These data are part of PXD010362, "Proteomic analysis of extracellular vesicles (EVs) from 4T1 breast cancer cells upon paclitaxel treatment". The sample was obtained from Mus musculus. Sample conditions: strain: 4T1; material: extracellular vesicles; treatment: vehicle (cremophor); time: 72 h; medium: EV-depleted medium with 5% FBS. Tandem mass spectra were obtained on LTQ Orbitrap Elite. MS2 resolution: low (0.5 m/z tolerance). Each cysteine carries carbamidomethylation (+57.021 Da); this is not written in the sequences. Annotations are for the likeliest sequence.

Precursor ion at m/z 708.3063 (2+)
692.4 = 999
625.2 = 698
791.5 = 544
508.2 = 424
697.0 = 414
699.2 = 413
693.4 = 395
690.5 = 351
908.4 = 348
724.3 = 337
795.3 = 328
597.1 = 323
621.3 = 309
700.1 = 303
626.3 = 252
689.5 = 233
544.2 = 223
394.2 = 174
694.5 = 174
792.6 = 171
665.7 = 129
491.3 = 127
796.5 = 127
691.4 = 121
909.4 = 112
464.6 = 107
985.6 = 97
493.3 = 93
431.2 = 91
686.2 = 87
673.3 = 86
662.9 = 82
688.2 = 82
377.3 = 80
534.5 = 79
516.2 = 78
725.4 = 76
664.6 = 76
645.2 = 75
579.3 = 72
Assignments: 394.2 (y(3)); 431.2 (b(4)); 491.3 (y(4)-NH3); 493.3 (y(9)++); 508.2 (y(4)); 621.3 (y(5)); 625.2 (b(6)); 626.3 (b(6) M+1); 692.4 (y(6)); 693.4 (y(6) M+1); 699.2 (parent-H2O++); 724.3 (b(7)); 725.4 (b(7) M+1); 791.5 (y(7)); 792.6 (y(7) M+1); 795.3 (b(8)); 908.4 (b(9)); 909.4 (b(9) M+1); 985.6 (y(9))
Proposed peptide: [Ammonia-loss]-CGETGHVAINCSK (prob. 99%)
Calculated monoisotopic mass: 1414.5969 Da | Explained intensity: 64% | Cleavages seen: 6 of 12 | From protein: CCHC-type zinc finger nucleic acid binding protein (Cnbp, P53996) | Protein positions: 141-153 | Protein's organism: Mus musculus | Residues whose order the peaks leave open: C1-T4, G5-H6, C11-K13